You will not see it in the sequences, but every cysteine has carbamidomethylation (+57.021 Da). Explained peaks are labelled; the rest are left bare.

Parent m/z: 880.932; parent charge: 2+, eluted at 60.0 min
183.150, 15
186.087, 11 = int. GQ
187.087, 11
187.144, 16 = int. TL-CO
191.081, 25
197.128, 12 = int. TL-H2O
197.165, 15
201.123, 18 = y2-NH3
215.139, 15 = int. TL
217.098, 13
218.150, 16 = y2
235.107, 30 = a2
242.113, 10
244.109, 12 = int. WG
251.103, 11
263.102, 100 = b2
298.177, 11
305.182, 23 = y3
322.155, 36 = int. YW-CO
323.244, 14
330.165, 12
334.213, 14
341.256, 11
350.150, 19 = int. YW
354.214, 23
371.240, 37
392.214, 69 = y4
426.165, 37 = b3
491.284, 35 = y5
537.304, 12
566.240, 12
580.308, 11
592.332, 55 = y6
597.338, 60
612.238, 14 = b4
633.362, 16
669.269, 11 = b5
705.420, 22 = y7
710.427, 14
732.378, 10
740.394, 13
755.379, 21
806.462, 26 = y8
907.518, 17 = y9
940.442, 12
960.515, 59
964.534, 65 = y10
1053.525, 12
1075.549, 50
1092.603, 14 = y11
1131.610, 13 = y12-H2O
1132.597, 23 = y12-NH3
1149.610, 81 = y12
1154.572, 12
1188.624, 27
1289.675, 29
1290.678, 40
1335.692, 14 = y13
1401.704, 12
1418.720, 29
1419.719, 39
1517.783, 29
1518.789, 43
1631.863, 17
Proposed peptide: FDYWGQGTTLTVSSAK (confidence 50%) or FDYWGQGTTITVSSAK (confidence 50%)
Mass alone cannot separate the I and L versions.
Precursor neutral mass: 1759.849 Da

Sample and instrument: Proteolytic enzyme: trypsin. The mass spectrometer used was Q Exactive, with HCD as the fragmentation method.